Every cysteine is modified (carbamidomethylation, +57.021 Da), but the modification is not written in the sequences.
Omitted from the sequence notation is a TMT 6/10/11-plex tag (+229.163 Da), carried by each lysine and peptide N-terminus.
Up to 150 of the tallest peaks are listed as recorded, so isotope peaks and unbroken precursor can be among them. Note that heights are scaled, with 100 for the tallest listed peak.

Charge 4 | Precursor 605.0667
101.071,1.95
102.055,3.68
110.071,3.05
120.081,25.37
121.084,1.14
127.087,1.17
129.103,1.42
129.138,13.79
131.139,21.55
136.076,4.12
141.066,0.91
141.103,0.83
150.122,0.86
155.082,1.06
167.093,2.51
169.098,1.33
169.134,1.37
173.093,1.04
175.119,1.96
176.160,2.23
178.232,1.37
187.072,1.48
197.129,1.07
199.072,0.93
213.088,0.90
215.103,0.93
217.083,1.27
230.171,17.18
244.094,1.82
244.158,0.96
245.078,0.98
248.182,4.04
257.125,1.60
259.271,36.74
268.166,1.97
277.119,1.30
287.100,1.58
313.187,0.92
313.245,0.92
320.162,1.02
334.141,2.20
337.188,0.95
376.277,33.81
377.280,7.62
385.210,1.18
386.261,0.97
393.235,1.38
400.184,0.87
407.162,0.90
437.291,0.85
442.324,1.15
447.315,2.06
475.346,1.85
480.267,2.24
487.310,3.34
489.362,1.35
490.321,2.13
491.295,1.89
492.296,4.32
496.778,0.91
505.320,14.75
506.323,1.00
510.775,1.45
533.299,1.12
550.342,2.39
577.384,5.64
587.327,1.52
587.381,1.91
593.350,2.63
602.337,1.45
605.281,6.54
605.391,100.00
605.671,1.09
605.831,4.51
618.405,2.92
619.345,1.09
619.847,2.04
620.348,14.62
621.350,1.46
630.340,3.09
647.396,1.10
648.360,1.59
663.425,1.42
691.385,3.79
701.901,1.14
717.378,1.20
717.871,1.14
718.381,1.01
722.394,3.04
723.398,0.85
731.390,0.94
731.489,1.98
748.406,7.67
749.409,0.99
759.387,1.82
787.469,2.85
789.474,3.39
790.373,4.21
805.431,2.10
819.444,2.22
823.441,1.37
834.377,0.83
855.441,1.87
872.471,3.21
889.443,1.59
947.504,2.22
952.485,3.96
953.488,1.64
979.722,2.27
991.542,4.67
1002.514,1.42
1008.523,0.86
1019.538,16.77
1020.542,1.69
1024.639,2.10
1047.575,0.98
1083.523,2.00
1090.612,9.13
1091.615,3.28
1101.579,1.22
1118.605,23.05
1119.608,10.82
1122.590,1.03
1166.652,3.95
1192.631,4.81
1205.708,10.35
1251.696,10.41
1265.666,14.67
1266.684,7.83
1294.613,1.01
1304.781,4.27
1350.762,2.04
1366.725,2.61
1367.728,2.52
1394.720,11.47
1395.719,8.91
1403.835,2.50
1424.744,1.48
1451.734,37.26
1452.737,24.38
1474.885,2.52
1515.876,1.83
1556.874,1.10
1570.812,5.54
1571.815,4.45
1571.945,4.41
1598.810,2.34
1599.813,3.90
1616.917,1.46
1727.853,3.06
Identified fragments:
- y1, 376.277
- y2, 505.320
- y3, 620.348
- y4, 691.385
- y5, 748.406
- y6, 819.444
- b3, 630.340
- b4, 759.387
- b5, 872.471
- b6, 1019.538
- b7, 1118.605
- b8, 1265.666
- b9, 1394.720
- b10, 1451.734
- b11, 1598.810
- y2-H2O, 487.310
- y2-H2O^2, 244.158
- y3-H2O, 602.337
- y4-H2O^2, 337.188
- b5-NH3, 855.441
- b6-NH3, 1002.514
- b7-NH3, 1101.579
- a4, 731.390
- a6, 991.542
- a7, 1090.612
- a9, 1366.725
- a11, 1570.812
- internal EG, 187.072
- internal DE-CO, 217.083
- internal GAD, 244.094
- internal DE, 245.078
- internal FE, 277.119
- internal FEG, 334.141
- Imm-E, 102.055
- Imm-F, 120.081
- intact tag, 230.171
- reporter ion, 129.138
- reporter ion, 131.139
- Imm-F iso1, 121.084
- y1 iso1, 377.280
- y2 iso1, 506.323
- y3 iso1, 621.350
- y5 iso1, 749.409
- b6 iso1, 1020.542
- a7 iso1, 1091.615
- b7 iso1, 1119.608
- a9 iso1, 1367.728
- b9 iso1, 1395.719
- b10 iso1, 1452.737
- a11 iso1, 1571.815
- b11 iso1, 1599.813
Proposed peptide: ERDELFVFEGFAGADEK
Probability correct: 98%
Also possible: none
PTMs: only the fixed ones; Formula: C104[13C]8H167N23[15N]2O34; Precursor error: +2.5 ppm; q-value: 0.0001; Neutral mass: 2416.238 Da

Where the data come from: The origin of the sample is Bacillus subtilis PY79. Recorded for this sample: strain: PY79; material: mature spores; extract: high pH reversed-phase peptide fraction; fraction: 3. The digesting enzyme was trypsin. Data acquired on Orbitrap Fusion.